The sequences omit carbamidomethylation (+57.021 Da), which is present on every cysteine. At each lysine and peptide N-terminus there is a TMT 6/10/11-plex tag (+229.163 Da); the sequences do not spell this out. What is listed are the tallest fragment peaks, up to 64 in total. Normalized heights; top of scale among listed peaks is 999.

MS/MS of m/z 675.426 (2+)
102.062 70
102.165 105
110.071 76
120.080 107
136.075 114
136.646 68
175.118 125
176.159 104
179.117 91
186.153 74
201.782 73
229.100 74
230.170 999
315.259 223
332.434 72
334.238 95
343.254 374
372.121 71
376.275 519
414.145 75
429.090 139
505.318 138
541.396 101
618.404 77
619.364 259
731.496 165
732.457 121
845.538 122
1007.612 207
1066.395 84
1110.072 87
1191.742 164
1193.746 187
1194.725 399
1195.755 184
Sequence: LFELLEK
Estimated confidence: weak
Alternatives: IFEILEK (weak)
Observed mass: 1348.837 Da
Fragment assignments, taking the likeliest candidate: 230.170 [tag ion], 376.275 [y1], 343.254 [b1], 619.364 [b3], 315.259 [a1], 1007.612 [y6], 731.496 [y4], 505.318 [y2], 845.538 [b5], 732.457 [b4], 120.080 [Imm-F], 618.404 [y3]

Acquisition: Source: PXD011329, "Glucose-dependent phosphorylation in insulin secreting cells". The biological source of the sample is Rattus norvegicus. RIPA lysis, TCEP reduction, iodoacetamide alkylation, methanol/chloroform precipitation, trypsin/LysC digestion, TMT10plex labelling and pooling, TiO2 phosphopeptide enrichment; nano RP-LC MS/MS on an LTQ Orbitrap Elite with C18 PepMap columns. The protein sample was treated with trypsin for digestion. Source instrument: LTQ Orbitrap Elite.